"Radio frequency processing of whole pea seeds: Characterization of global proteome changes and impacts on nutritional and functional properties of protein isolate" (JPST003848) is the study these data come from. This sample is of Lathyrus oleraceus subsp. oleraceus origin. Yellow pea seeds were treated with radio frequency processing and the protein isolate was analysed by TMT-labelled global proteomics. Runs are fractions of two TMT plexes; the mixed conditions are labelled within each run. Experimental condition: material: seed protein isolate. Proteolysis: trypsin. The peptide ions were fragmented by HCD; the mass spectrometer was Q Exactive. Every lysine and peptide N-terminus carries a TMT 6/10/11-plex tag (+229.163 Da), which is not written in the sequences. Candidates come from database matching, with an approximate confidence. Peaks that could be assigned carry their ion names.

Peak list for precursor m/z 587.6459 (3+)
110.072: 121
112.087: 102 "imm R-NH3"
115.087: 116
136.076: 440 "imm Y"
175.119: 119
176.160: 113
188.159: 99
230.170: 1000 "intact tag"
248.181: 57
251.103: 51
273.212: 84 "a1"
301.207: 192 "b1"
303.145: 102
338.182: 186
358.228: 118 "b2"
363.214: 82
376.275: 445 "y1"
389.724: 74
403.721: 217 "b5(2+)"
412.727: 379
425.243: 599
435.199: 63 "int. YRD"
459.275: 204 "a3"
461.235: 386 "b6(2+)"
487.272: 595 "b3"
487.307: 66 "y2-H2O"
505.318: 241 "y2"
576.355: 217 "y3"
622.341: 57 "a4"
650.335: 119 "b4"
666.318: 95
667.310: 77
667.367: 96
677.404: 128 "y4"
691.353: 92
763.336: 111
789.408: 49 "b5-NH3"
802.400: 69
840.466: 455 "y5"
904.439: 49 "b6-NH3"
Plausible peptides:
  AGEYRDYTAEK, very strong, 99%
Elemental formula: C72[13C]8H123N17[15N]2O25; Error: +0.7 ppm; Share of listed intensity explained: 66%; Bonds covered: 10 of 10; Organism: Pisum sativum